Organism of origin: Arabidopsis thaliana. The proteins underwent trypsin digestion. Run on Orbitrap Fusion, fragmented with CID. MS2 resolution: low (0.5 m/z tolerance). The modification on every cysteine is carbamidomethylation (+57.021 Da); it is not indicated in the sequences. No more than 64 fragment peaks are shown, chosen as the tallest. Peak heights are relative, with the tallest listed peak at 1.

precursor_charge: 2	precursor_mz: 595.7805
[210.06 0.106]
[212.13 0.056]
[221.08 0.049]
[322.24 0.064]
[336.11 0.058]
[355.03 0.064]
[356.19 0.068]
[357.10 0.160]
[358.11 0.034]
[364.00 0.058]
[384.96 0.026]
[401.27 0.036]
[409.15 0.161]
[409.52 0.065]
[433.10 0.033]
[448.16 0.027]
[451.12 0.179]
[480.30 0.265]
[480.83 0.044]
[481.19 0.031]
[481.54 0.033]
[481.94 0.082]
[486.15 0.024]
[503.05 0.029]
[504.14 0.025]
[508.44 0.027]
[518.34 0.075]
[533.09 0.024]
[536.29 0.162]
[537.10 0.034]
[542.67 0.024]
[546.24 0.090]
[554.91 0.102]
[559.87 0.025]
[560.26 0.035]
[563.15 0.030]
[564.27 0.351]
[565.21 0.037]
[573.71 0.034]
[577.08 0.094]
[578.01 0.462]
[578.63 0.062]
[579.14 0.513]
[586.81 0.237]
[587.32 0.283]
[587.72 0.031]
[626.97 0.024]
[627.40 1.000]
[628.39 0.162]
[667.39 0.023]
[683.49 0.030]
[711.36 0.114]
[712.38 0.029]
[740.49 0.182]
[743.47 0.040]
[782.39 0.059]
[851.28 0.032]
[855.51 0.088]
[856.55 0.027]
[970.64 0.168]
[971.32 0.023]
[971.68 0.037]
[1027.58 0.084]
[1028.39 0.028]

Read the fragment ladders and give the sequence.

Precursor (2+) at m/z 595.7805: neutral mass 1189.546 Da.

From a start of water plus a proton (19.018), the y ions read from the C-terminal end:
y2 322.24: +303.22 = a gap (could be F + R, or M(+15.99) + R, in either order)
y3 409.15: +86.91 = S
y4 480.30: +71.15 = A
y5 627.40: +147.10 = F
y6 740.49: +113.09 = L/I
y7 855.51: +115.02 = D
y8 970.64: +115.13 = D
y9 1027.58: +56.94 = G
Gap between the last y ion and the whole peptide (MH+): 162.97 = Y

The b ions, taken from the N-terminus, build up from a proton (1.007):
b2 221.08: +220.07 = a gap (could be G + Y, in either order)
b3 336.11: +115.03 = D
b4 451.12: +115.01 = D
b5 564.27: +113.15 = L/I
b6 711.36: +147.09 = F
b7 782.39: +71.03 = A
From the last b ion to the whole peptide (MH+ - H2O): 390.15 = an unread stretch

Putting the steps together: YGDDLFAS(303.22 Da). This is not a full sequence. Any L could be I.

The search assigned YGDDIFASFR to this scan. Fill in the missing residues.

303.22: FR, 303.170 by calculation
The whole peptide comes to 1189.540 Da, against 1189.546 measured.

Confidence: 99%
What each peak is:
627.40	y_5
564.27	b_5
480.30	y_4
586.81	precursor-H2O++
740.49	y_6
451.12	b_4
970.64	y_8
536.29	a_5
628.39	y_5 M+1
409.15	y_3
711.36	b_6
546.24	b_5-H2O
855.51	y_7
1027.58	y_9
322.24	y_2
782.39	b_7
336.11	b_3
221.08	b_2
565.21	b_5 M+1
712.38	b_6 M+1
1028.39	y_9 M+1
856.55	y_7 M+1